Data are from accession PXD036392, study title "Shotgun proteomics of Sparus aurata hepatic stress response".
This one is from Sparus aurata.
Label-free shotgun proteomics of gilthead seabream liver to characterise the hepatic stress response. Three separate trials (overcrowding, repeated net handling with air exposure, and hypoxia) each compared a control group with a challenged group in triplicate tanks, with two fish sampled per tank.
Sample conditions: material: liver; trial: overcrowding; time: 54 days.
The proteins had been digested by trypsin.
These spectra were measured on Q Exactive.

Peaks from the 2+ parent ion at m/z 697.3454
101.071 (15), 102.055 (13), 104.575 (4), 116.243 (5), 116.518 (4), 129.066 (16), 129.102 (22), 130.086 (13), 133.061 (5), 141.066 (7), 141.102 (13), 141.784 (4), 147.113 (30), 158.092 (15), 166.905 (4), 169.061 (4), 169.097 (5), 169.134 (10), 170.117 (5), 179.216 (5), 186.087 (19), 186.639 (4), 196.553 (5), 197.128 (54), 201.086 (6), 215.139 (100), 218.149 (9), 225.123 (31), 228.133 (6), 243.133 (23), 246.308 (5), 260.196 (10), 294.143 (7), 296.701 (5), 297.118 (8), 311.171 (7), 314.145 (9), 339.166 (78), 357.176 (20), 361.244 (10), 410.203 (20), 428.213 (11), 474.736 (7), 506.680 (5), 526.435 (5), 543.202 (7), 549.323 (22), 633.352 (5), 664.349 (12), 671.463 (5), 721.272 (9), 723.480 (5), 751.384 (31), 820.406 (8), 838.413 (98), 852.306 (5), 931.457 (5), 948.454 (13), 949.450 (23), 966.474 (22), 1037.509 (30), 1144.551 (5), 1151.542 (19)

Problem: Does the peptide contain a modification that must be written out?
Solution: None.

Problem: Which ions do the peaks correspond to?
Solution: y1 +K 147.113 | y2 +L 260.196 | y3 +T 361.244 | y5 +ST 549.323 | y6 +D 664.349 | y7 +S 751.384 | y8 +S 838.413 | y9 +Q 966.474 | y10 +A 1037.509 | y11 +N 1151.542 | b2 +EI 243.133 | b3 +N 357.176 | b4 +A 428.213 | y1-18 129.102 | y1-17 130.086 | y8-18 820.406 | y9-18 948.454 | y9-17 949.450 | y9-18(2+) 474.736 | b2-18 225.123 | b3-18 339.166 | b4-18 410.203 | a1 102.055 | a2 215.139 | internal NA-28 158.092 | internal NA 186.087 | internal IN 228.133 | internal NAQ 314.145 | imm Q 101.071

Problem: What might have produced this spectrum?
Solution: EINAQSSDSTTLK
How sure: very strong

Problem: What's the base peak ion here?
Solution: At m/z 215.139: a2, corresponding to the first 2 residues (EI), charge 1+, minus CO.